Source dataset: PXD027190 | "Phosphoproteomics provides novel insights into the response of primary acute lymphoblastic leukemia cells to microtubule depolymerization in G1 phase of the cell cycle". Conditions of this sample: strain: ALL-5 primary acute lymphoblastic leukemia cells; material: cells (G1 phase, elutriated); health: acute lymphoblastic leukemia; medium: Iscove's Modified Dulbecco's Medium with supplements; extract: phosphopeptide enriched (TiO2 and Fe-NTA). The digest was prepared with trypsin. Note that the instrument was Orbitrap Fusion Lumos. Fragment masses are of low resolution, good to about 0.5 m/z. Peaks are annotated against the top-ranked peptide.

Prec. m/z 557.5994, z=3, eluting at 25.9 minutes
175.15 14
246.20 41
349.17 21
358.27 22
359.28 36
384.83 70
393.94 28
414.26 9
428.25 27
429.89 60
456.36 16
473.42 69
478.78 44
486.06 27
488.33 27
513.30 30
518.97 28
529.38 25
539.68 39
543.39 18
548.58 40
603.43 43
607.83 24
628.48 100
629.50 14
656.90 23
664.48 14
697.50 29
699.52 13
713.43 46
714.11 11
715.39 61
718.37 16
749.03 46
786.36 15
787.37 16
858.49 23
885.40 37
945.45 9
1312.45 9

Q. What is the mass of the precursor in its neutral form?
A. First m/z − 1.00728, then × 3: 1669.776 Da.

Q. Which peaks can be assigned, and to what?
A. b4+ 628.48, b6-H2O++ 384.83, y9-H3PO4++ 473.42, b5+ 715.39, y8-H3PO4++ 429.89, b11++ 713.43, b12++ 749.03, y8++ 478.78, y5+ 603.43, y2+ 246.20, y7+ 885.40, y3+ 359.28, y9-H2O++ 513.30, b5-H2O+ 697.50, b6++ 393.94, y4+ 488.33, b7-H3PO4++ 428.25, b8-H3PO4++ 486.06, b3+ 529.38, b10-H3PO4++ 607.83, b10++ 656.90, y8-H3PO4+ 858.49, b5++ 358.27, b9-H3PO4++ 543.39, y6+ 718.37, y7-H3PO4+ 787.37, b6+ 786.36, y1+ 175.15, b11-H3PO4++ 664.48, b2+ 414.26, y9-H3PO4+ 945.45, b10+ 1312.45

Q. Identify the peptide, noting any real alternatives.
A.
1. [+229.1629]-ALDVSAS[+79.9663]DDEIAR (prob. 99%)

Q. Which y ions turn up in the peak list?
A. y1, y2, y3, y4, y5, y6, y7 and y8.

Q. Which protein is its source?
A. Acylamino-acid-releasing enzyme (APEH, P13798), residues 181 to 193.

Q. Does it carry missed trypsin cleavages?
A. No, none.